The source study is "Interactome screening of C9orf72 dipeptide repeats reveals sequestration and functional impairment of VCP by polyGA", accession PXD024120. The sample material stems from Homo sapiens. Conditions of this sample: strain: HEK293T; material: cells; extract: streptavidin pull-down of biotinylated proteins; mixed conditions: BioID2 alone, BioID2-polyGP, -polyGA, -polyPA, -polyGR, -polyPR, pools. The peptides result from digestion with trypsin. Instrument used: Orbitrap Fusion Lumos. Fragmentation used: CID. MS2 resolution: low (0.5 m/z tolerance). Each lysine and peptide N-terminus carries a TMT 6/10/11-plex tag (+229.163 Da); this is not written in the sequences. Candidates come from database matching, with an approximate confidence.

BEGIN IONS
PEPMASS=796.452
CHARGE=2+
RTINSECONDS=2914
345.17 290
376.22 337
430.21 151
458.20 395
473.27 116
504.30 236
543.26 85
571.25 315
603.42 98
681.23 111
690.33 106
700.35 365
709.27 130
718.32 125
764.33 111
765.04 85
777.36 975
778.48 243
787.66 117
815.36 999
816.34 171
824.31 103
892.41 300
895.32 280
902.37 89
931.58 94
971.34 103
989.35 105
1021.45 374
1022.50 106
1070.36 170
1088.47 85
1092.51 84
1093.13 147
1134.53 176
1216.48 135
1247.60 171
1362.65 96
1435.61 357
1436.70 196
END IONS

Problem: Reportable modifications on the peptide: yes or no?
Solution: No, none to report.

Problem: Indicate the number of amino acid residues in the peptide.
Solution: Residue count: 10.

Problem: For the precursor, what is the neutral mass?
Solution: By the relation M = (m/z − 1.00728) × 2, M is 1590.889 Da.

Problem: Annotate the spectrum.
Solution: y1 +K = 376.22 | y2 +Q = 504.30 | y3 +V = 603.42 | y4 +S = 690.33 | y5 +S = 777.36 | y6 +D = 892.41 | y7 +E = 1021.45 | y8 +I = 1134.53 | y9 +L = 1247.60 | b1 +D = 345.17 | b2 +L = 458.20 | b3 +I = 571.25 | b4 +E = 700.35 | b5 +D = 815.36 | b6 +S = 902.37 | b7 +S = 989.35 | b8 +V = 1088.47 | b9 +Q = 1216.48 | b7-H2O = 971.34 | a2 = 430.21 | a3 = 543.26 | p-H2O²⁺ = 787.66 | y5 isotope = 778.48 | b5 isotope = 816.34 | y7 isotope = 1022.50

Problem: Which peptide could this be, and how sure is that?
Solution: DLIEDSSVQK
Posterior probability: 0.99

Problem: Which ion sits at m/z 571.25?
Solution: What appears at m/z 571.25 is b3, namely the first 3 residues (DLI), charge 1+.